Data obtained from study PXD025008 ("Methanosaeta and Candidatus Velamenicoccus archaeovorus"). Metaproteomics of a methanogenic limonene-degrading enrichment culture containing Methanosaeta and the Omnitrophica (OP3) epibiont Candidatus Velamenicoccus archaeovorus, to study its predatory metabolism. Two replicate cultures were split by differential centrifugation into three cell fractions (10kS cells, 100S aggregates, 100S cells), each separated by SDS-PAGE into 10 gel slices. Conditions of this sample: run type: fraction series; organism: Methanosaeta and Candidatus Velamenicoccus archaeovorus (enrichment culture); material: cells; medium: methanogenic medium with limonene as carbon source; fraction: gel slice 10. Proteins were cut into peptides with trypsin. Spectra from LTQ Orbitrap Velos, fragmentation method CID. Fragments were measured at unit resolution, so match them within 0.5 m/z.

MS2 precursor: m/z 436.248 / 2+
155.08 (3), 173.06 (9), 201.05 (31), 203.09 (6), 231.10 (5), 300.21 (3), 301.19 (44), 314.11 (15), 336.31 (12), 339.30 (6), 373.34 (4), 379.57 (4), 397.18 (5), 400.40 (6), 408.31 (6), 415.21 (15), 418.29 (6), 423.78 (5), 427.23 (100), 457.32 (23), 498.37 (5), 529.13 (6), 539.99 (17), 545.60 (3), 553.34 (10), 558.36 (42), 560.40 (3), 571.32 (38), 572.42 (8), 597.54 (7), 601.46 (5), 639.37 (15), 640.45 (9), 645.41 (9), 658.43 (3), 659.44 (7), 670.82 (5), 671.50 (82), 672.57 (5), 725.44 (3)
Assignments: y3 = 301.19; y4 = 400.40; y5 = 457.32; y6 = 558.36; y7 = 671.50; y7 2+ = 336.31; b2 = 201.05; b3 = 314.11; b4 = 415.21; b6 = 571.32; b8 = 725.44; b4-H2O = 397.18; b6-H2O = 553.34; a2 = 173.06; p-H2O 2+ = 427.23; b6 isotope = 572.42; y7 isotope = 672.57
ID: AELTGVPGK (prob. 99%)
Modified residues: none
Calculated monoisotopic mass: 870.4811 Da
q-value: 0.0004
Order taken from the database: A1-E2, P7-G8